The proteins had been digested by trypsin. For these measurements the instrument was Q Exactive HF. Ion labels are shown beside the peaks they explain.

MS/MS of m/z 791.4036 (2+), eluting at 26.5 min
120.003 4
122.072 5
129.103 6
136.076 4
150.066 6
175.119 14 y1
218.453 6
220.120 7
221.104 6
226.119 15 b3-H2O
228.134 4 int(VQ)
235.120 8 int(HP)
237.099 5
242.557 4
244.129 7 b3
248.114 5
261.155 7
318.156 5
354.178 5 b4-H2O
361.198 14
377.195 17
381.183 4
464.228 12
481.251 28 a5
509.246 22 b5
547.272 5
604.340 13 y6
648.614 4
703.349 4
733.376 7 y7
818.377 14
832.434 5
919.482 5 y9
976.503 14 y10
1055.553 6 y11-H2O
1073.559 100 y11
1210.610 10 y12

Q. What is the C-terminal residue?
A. It is arginine (R).

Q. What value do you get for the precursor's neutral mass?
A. The m/z less the proton mass (1.00728), all multiplied by 2, is 1580.793 Da.

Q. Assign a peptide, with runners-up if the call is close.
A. GSVQHPGSVEGASTLR (near certain)

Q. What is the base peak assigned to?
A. Peak m/z 1073.559 -> y11: the last 11 residues (PGSVEGASTLR), charge 1+.

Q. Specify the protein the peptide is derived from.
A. Catalase B (catB, Q92405, Aspergillus fumigatus), residues 575 to 590; it is shared, with other genes numbering 4.

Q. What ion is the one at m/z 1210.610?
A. The peak at m/z 1210.610 is assigned to y12, which represents the last 12 residues (HPGSVEGASTLR), charge 1+.